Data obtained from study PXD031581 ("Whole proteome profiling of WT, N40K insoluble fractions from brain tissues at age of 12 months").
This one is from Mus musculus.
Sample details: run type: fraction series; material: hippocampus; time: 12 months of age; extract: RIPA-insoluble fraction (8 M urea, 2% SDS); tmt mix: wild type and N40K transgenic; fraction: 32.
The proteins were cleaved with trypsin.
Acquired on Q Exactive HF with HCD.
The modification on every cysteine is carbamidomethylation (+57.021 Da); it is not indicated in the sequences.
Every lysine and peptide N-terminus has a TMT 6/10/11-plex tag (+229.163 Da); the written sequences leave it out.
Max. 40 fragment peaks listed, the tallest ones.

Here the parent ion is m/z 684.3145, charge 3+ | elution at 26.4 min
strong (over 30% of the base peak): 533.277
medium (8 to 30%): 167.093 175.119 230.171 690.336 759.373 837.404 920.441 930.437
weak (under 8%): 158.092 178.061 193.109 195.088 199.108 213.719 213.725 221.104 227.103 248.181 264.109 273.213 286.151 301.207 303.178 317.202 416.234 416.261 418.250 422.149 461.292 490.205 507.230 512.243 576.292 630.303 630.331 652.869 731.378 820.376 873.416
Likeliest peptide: STDPENGHM[+15.9949]FNCIQR [good]; alternatively STDPENGH[+15.9949]MFNCIQR [speculative]
Monoisotopic mass: 2049.9199 Da
Error: +0.8 ppm
Intensity explained: 82%
Cleavages seen: 13 of 14
Source protein: Glutathione S-transferase 3, mitochondrial (Mgst3, Q9CPU4)
Residues: 45-59
Protein's organism: Mus musculus
Specificity: one end was not made by the enzyme
Residues whose order the peaks leave open: H8-M9
Matched peaks under the best match:
158.092 → y1-NH3+
167.093 → internal-GH-CO
175.119 → y1+
195.088 → internal-GH
199.108 → internal-PE-CO
227.103 → internal-PE
230.171 → whole tag
286.151 → y2-NH3+
303.178 → y2+
317.202 → b1+
416.261 → y3+
418.250 → b2+
422.149 → internal-FNC
533.277 → b3+
576.292 → y4+
630.331 → b4+
690.336 → y5+
731.378 → a5+
759.373 → b5+
820.376 → y6-NH3+
837.404 → y6+
873.416 → b6+
920.441 → y7-CH4SO+
930.437 → b7+